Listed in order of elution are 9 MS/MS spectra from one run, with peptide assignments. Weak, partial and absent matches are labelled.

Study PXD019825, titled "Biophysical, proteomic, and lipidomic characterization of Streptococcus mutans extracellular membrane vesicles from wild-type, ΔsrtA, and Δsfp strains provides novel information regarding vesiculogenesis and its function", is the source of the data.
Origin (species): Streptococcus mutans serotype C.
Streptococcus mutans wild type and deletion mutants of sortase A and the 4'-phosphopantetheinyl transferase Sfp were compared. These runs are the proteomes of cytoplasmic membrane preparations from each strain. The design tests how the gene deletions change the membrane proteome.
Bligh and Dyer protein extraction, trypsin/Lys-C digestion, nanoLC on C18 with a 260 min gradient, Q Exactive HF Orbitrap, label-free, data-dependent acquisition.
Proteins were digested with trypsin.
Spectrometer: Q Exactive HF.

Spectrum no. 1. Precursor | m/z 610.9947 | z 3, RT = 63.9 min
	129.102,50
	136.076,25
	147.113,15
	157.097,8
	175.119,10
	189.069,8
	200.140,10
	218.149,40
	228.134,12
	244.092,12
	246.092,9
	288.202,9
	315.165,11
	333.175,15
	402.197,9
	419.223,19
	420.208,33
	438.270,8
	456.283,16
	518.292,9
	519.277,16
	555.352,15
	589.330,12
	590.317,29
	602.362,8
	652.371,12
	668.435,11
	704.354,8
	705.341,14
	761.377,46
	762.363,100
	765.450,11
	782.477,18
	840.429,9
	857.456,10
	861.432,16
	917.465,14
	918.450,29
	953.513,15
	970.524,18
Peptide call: VDKIVLNMGVGDAVSN[Deamidated]AK
Probability correct: 0.98
Mods: deamidation on N16 | Precursor mass error: +3.6 ppm | Explained intensity: 73% | Protein match: Large ribosomal subunit protein uL5 (rplE, Q8DS25) | Location: 32-49 | Precursor neutral mass: 1829.962 Da | Order not fixed by the main ion series: V1-I4
Ion assignments: 129.102: y1-H2O, 147.113: y1, 157.097: internal GV, 189.069: internal MG, 200.140: y2-H2O, 218.149: y2, 228.134: internal LN, 244.092: internal GDA, 246.092: internal NM, 315.165: y3-H2O, 333.175: y3, 402.197: y4-H2O, 420.208: y4, 438.270: b4-H2O, 456.283: b4, 519.277: y5, 555.352: b5, 590.317: y6, 668.435: b6, 705.341: y7, 762.363: y8, 765.450: b7-NH3, 782.477: b7, 857.456: y17-H2O 2+, 861.432: y9, 918.450: y10, 953.513: b9-NH3

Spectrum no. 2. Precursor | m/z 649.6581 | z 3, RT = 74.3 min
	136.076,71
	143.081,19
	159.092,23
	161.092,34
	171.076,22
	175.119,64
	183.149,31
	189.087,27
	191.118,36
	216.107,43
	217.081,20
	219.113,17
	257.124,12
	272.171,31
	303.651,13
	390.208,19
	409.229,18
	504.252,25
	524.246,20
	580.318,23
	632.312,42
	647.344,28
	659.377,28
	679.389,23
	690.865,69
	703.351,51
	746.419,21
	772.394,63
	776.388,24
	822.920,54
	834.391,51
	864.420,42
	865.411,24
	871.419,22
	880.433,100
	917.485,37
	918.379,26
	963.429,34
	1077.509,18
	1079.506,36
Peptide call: AANAGGVAVSALEMAQNSQR via the M+2 peak
Probability correct: 0.90
Mods: none | Explained intensity: 25% | Protein match: Glutamate dehydrogenase (gdhA, A0AAX1K488) | Location: 372-391 | Precursor neutral mass: 1945.952 Da (M+2 peak) | Order not fixed by the main ion series: A4-L12, S18-Q19
Ion assignments: 143.081: b2, 175.119: y1, 257.124: b3, 390.208: y3, 504.252: y4, 524.246: b7-NH3, 632.312: y5, 703.351: y6, 834.391: y7, 963.429: y8

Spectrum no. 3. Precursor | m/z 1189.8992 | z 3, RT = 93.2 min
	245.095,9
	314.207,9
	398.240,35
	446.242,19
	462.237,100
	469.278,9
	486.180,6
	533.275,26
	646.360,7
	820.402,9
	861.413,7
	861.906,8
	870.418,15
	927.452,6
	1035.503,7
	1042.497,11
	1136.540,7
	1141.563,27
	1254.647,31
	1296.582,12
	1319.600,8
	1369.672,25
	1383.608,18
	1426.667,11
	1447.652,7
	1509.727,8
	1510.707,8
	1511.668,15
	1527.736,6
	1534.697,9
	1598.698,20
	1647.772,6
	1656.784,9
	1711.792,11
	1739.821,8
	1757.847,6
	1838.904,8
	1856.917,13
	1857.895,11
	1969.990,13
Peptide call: TIVFNTNHDVLDGTETVISGASC[Propionamide]TTNC[Carbamidomethyl]LAPM[Oxidation]AK
Probability correct: 0.70
Other contenders: other (0.30)
Precursor neutral mass: 3566.676 Da
Ion assignments: 245.095: internal PM[Oxidation], 314.207: b3, 398.240: y4-CH4SO, 462.237: y4, 469.278: y5-CH4SO, 533.275: y5, 646.360: y6, 870.418: b16-H2O 2+, 1042.497: b9, 1141.563: b10, 1254.647: b11, 1296.582: y11, 1319.600: y12-CH4SO, 1369.672: b12, 1383.608: y12, 1509.727: b14-H2O, 1510.707: b14-NH3, 1511.668: y14, 1527.736: b14, 1534.697: y15-CH4SO, 1598.698: y15, 1647.772: y16-CH4SO, 1656.784: b15, 1711.792: y16, 1739.821: b16-H2O, 1757.847: b16, 1838.904: b17-H2O, 1856.917: b17, 1969.990: b18

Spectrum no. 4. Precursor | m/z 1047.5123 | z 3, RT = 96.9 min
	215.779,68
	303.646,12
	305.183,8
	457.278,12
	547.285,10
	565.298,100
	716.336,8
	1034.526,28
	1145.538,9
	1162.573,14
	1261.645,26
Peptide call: GALSMANAGPNTNGSQFFIVQNQNLPYSAK via the M+1 peak
Probability correct: 0.30
Other contenders: GALSMANAGPNTN[Deamidated]GSQFFIVQNQNLPYSAK (0.20); other (0.50)
Precursor neutral mass: 3139.515 Da (M+1 peak)
Ion assignments (first sequence): 305.183: y3, 547.285: y5-H2O, 565.298: y5, 716.336: b8, 1034.526: y9, 1145.538: y10-NH3, 1162.573: y10, 1261.645: y11

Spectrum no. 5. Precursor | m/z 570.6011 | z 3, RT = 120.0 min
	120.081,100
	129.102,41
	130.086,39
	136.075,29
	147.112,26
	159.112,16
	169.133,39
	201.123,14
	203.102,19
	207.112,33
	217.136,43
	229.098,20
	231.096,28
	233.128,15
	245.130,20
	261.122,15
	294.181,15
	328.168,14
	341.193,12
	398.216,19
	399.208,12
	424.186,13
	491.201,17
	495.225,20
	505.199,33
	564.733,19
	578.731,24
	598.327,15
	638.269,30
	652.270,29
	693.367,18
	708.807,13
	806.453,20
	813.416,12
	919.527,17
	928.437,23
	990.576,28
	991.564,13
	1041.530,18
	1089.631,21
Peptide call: SFNLGPEPEFFLFK and a calcium ion in place of two protons (+37.947 Da), position not fixed by the fragments
Probability correct: 0.40
Other contenders: other (0.60)
Precursor neutral mass: 1708.781 Da
Ion assignments: 120.081: imm F, 129.102: y1-H2O, 130.086: y1-NH3, 147.112: y1, 207.112: a2, 294.181: y2, 424.186: internal EFF, 813.416: y6-NH3

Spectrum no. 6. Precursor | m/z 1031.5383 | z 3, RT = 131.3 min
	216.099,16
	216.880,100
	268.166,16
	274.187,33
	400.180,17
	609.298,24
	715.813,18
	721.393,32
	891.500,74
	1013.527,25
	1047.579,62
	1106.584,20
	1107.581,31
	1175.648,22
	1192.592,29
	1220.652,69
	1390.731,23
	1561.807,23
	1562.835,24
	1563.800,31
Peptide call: TKSGDSFAVADLPGLIEGASQGVGLGTQFLR via the M+1 peak
Probability correct: 0.60
Other contenders: other (0.40)
Precursor neutral mass: 3091.593 Da (M+1 peak)
Ion assignments: 216.099: internal GAS, 268.166: internal LPG, 721.393: y6, 891.500: y8, 1047.579: y10, 1175.648: y11, 1192.592: b12, 1390.731: y14

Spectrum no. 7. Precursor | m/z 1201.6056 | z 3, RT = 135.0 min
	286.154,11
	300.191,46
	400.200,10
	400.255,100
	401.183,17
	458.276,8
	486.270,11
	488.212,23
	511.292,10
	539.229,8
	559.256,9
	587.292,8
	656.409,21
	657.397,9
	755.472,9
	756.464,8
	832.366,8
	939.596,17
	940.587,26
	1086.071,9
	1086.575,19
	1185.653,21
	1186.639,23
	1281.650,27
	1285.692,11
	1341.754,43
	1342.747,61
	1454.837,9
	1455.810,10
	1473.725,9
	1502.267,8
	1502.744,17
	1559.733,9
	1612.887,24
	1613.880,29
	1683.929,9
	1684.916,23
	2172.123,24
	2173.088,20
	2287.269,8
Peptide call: TVVWNGPMGVFENPDFQ[Deamidated]AGTIGVMDAIVKQPGVK
Probability correct: 0.55
Other contenders: TVVWNGPMGVFEN[Deamidated]PDFQAGTIGVMDAIVKQPGVK (0.05); TVVWNGPMGVFENPDFQAGTIGVMDAIVKQ[Deamidated]PGVK (0.05); other (0.35)
Precursor neutral mass: 3601.795 Da
Ion assignments (first sequence): 286.154: internal VW, 300.191: b3, 400.200: internal VWN, 400.255: y4, 458.276: a4, 486.270: b4, 488.212: internal FENP, 511.292: y5-NH3, 656.409: y6, 755.472: y7, 939.596: y9, 1086.575: y21 2+, 1185.653: y11, 1281.650: y24 2+, 1341.754: y13, 1342.747: y13 isotope, 1454.837: y14, 1473.725: y28 2+, 1502.267: y29 2+, 1612.887: y16, 1613.880: y16 isotope, 1683.929: y17, 2172.123: y21

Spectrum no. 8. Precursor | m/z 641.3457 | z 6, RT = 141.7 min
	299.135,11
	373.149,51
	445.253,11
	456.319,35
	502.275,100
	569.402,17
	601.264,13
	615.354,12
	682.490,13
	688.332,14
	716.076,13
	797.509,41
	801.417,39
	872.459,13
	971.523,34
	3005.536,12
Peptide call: KAMLEDIAVLTGGTVITEDLGLELKDTTIDALGQAAR via the M+1 peak
Probability correct: 0.60
Other contenders: other (0.40)
Precursor neutral mass: 3842.031 Da (M+1 peak)
Ion assignments: 445.253: y4, 502.275: y5, 615.354: y6, 688.332: b6, 801.417: b7, 872.459: b8, 971.523: b9

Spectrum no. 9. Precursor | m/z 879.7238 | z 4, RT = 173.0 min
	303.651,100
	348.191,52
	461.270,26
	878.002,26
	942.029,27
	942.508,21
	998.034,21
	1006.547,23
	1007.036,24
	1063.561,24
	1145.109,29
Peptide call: AVAGFLLENEIAYIQEAVDN[Deamidated]PVRPFIAILGGSK
Probability correct: 0.40
Other contenders: AVAGFLLENEIAYIQ[Deamidated]EAVDNPVRPFIAILGGSK (0.10); other (0.50)
Precursor neutral mass: 3514.866 Da
Ion assignments (first sequence): 348.191: y4, 461.270: y5, 878.002: y17 2+, 942.508: y18 2+, 998.034: y19-NH3 2+, 1006.547: y19 2+